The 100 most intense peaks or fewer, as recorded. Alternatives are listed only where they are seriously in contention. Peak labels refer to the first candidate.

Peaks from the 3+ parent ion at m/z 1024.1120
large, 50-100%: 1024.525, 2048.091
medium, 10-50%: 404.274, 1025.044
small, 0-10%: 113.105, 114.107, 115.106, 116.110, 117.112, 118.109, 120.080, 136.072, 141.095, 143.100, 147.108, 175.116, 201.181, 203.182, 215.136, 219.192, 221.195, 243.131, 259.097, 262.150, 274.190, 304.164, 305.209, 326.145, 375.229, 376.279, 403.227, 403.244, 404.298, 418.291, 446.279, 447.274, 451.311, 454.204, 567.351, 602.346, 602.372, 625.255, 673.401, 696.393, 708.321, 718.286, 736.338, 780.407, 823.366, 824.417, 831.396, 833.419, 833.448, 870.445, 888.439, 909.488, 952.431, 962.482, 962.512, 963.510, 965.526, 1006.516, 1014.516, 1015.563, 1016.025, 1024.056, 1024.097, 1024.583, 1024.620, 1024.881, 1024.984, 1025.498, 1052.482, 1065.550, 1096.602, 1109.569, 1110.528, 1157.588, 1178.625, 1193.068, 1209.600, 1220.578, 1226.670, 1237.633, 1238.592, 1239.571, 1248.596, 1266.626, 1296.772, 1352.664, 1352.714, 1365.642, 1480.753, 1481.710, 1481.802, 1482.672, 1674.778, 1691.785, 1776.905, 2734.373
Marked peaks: 113.105 reporter ion, 114.107 reporter ion, 115.106 reporter ion, 116.110 reporter ion, 117.112 reporter ion, 118.109 reporter ion, 175.116 y1, 215.136 a2, 243.131 b2, 262.150 y2, 375.229 y3, 446.279 y4, 602.372 y6, 673.401 y7, 831.396 b8-H2O, 833.419 y8, 962.482 y9, 1220.578 y11-H2O, 1238.592 y11, 1674.778 y15-NH3, 1691.785 y15
Candidate: IESEGGYIETWNPNNQEFEC[Carbamidomethyl]AGVALSR 0.50 / LESEGGYIETWNPNNQEFEC[Carbamidomethyl]AGVALSR 0.50
The I/L forms fit the peaks equally well.

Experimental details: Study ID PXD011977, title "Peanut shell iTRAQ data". The material is from Arachis hypogaea. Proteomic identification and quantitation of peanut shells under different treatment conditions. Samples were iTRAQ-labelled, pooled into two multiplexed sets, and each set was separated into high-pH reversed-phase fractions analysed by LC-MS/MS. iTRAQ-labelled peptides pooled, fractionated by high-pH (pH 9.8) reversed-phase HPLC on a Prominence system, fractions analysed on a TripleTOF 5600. The sample: run type: fraction series; material: shell; extract: high-pH reversed-phase peptide fraction; itraq channels: mixed treatment conditions. The digesting enzyme was trypsin. Source instrument: TripleTOF 5600.